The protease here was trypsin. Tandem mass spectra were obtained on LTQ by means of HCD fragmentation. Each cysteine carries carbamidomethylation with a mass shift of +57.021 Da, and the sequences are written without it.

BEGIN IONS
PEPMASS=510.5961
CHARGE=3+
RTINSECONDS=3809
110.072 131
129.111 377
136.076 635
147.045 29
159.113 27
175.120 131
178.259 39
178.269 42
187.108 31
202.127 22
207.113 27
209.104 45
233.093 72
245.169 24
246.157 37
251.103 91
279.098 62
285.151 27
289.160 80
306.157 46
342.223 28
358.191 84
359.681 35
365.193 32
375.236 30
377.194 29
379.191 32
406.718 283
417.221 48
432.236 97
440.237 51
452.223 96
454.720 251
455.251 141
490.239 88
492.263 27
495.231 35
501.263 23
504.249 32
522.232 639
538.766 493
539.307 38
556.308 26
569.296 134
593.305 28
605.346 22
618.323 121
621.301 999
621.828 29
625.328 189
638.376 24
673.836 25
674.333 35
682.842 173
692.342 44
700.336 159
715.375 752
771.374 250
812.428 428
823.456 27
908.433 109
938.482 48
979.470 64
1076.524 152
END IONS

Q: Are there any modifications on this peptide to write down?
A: No modification to report.

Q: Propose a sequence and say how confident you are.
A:
#1 RSYDVPPPGGESLR, probability 0.99

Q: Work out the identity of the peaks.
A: [(175.120, "y1 +R"), (375.236, "y3 +SL"), (618.323, "y6 +GGE"), (715.375, "y7 +P"), (358.191, "y7++"), (812.428, "y8 +P"), (406.718, "y8++"), (522.232, "b4"), (621.301, "b5 +V"), (359.681, "b6++ +P"), (593.305, "a5"), (233.093, "int SY-H2O"), (251.103, "int SY"), (279.098, "int YD"), (136.076, "Y immonium")]

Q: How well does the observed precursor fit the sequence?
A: Calculation gives m/z 510.5951, hence an error of +2.0 ppm.

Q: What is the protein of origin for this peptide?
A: 2,3-bisphosphoglycerate-dependent phosphoglycerate mutase (gpmA, B3PXK3), residues 116 to 129.

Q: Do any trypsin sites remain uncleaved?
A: Number missed: 1, directly after R1.